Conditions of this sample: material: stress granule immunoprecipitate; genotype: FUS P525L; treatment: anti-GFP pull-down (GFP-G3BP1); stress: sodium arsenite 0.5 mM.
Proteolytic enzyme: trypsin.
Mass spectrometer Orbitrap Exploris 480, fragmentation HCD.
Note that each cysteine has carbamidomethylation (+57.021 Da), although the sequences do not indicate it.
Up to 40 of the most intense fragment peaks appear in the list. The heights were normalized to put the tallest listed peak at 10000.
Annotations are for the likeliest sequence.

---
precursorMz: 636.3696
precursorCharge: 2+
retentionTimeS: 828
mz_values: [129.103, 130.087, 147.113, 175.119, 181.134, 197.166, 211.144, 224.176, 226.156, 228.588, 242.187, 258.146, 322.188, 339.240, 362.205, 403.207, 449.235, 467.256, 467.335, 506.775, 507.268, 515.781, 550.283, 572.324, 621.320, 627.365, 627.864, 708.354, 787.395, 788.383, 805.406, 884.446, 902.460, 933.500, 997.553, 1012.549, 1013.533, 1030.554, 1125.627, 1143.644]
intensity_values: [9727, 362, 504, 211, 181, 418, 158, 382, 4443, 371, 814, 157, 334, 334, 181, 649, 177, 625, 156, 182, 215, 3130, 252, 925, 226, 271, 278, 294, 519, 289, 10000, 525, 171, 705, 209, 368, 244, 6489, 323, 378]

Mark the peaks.
147.113 = y1 +K, 362.205 = y3 +SQ, 449.235 = y4 +S, 550.283 = y5 +T, 621.320 = y6 +A, 708.354 = y7 +S, 805.406 = y8 +P, 403.207 = y8²⁺, 933.500 = y9 +K, 467.256 = y9²⁺, 1030.554 = y10 +P, 515.781 = y10²⁺, 1143.644 = y11 +L, 572.324 = y11²⁺, 242.187 = b2 +KL, 339.240 = b3 +P, 467.335 = b4 +K, 1125.627 = b11, 129.103 = y1-H2O, 130.087 = y1-NH3, 258.146 = y2-NH3, 787.395 = y8-H2O, 788.383 = y8-NH3, 1012.549 = y10-H2O, 1013.533 = y10-NH3, 506.775 = y10-H2O²⁺, 507.268 = y10-NH3²⁺, 224.176 = b2-H2O, 627.365 = parent-H2O²⁺, 627.864 = parent-NH3²⁺, 211.144 = int. LP, 226.156 = int. PK

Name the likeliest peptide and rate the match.
KLPKPSATSSQK
Assignment confidence: near certain

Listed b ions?
b2, b3, b4 and b11.